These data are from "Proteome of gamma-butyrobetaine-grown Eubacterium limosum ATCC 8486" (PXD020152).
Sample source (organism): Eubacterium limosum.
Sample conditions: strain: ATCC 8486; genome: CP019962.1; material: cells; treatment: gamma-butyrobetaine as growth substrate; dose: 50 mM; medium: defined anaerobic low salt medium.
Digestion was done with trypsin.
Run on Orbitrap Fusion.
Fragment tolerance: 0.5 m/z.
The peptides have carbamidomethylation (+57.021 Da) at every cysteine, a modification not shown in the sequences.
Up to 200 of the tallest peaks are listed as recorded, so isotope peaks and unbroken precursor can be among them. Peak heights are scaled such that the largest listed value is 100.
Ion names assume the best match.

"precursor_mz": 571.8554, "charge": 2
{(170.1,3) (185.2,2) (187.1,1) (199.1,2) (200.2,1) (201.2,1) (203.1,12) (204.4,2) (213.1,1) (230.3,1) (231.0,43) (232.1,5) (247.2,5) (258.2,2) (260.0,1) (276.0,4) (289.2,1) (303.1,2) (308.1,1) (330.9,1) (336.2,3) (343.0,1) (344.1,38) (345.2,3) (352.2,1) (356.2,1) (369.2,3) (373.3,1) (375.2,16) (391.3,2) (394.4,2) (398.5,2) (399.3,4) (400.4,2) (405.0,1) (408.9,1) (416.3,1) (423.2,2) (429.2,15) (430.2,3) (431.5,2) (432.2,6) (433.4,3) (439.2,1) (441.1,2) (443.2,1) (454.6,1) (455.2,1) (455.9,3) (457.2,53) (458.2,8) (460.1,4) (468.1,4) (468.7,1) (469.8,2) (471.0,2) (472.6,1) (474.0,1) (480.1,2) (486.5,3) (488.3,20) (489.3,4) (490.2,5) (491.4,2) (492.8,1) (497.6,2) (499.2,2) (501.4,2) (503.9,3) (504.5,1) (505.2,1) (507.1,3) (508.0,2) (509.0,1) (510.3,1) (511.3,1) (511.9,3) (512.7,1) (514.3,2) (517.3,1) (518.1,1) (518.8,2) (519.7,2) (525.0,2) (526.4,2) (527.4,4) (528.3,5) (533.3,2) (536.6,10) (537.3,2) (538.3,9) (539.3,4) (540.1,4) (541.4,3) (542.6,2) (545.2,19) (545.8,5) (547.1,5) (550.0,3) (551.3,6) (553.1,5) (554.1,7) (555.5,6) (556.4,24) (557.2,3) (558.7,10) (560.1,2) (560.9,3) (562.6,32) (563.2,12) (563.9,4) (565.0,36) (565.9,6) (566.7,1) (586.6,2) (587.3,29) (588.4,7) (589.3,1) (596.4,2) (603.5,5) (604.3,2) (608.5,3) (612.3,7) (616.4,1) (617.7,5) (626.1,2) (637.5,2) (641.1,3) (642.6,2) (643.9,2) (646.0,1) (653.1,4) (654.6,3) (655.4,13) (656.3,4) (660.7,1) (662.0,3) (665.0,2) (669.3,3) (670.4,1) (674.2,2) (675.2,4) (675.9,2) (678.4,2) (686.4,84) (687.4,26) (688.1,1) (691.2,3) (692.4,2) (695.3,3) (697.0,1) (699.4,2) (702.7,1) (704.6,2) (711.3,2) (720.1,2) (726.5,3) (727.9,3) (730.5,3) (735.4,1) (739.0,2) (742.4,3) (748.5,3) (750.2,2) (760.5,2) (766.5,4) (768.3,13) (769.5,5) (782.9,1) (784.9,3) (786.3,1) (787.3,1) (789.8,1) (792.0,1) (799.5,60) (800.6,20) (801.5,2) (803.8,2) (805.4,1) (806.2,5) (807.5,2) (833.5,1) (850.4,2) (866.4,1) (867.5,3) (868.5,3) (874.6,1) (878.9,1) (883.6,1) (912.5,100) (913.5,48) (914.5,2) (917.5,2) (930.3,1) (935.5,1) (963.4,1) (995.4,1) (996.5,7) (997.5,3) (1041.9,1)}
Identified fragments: [(375.2, "y3"), (488.3, "y4"), (587.3, "y5"), (686.4, "y6"), (799.5, "y7"), (912.5, "y8"), (231.0, "b2"), (344.1, "b3"), (457.2, "b4"), (556.4, "b5"), (655.4, "b6"), (768.3, "b7"), (867.5, "b8"), (996.5, "b9"), (538.3, "b5-H2O"), (203.1, "a2"), (429.2, "a4"), (562.6, "parent-H2O++"), (458.2, "b4 13C"), (489.3, "y4 13C"), (557.2, "b5 13C"), (588.4, "y5 13C"), (656.3, "b6 13C"), (687.4, "y6 13C"), (769.5, "b7 13C"), (800.6, "y7 13C"), (913.5, "y8 13C"), (997.5, "b9 13C")]
Proposed sequence: TELIVVIVEK [99%]
Chemical formula: C53H95N11O16 | Calculated monoisotopic mass: 1141.6958 Da | Precursor mass error: +0.4 ppm | Intensity explained: 60% | Bonds covered: 8 of 9 | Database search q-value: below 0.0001 | Measured neutral mass: 1141.696 Da | Residues whose order the peaks leave open: T1-E2